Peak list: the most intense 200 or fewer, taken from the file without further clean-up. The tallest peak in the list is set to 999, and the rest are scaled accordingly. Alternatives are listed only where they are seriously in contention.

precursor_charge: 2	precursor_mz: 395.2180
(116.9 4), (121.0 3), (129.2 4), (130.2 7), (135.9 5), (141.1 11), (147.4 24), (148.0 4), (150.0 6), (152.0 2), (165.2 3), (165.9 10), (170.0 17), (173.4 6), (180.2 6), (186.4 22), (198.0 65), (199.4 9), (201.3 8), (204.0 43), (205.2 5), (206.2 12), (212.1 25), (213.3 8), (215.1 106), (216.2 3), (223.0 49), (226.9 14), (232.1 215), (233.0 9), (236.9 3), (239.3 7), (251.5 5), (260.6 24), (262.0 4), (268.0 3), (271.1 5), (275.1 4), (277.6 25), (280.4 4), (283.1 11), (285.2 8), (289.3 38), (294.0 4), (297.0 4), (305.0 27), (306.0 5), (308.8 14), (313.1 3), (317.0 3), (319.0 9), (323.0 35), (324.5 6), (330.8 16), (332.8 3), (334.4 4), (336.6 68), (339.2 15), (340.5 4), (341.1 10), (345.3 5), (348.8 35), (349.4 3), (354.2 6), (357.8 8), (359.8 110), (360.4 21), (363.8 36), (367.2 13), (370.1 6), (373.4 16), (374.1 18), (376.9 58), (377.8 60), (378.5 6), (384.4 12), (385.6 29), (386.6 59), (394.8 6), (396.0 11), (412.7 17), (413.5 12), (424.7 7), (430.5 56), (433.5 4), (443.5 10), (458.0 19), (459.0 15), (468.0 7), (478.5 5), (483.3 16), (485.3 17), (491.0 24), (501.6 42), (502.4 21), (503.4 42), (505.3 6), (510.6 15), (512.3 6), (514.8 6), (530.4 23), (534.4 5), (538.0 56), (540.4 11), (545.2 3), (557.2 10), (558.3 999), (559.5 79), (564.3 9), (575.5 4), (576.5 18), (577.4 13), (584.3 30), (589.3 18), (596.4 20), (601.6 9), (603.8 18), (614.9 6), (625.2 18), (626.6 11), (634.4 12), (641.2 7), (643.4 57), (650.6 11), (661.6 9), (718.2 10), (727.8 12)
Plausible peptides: {"AC(+57.02)GAGLIK": 0.99}
Formula: C33H60N10O10S; Matched intensity: 47%; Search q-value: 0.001; Taxon: Anaerotignum neopropionicum; Observed mass: 788.421 Da
Ion assignments: 204.0 = a2; 215.1 = b2-NH3; 232.1 = b2; 289.3 = b3; 359.8 = y7^2+; 530.4 = b6; 558.3 = y6; 643.4 = b7

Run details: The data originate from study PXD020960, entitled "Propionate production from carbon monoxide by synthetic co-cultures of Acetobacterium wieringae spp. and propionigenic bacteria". Species listed for the study: Acetobacterium wieringae and Anaerotignum neopropionicum DSM 3847. Sample conditions: strain: Acetobacterium wieringae strain JM + Anaerotignum neopropionicum DSM 3847; material: cell pellet; treatment: carbon monoxide with 20 mM acetate; medium: basal medium with 1 mM formate, 0.1 g/L yeast extract, 20 mM acetate, CO/N2/CO2 (50:30:20) headspace; time: day 15; extract: SDS lysate, in-gel trypsin digest; fraction: gel slice 4. The peptides come from proteins digested with trypsin. Mass spectrometer LTQ Orbitrap, fragmentation CID. Low-resolution MS/MS; allow 0.5 m/z on fragment masses.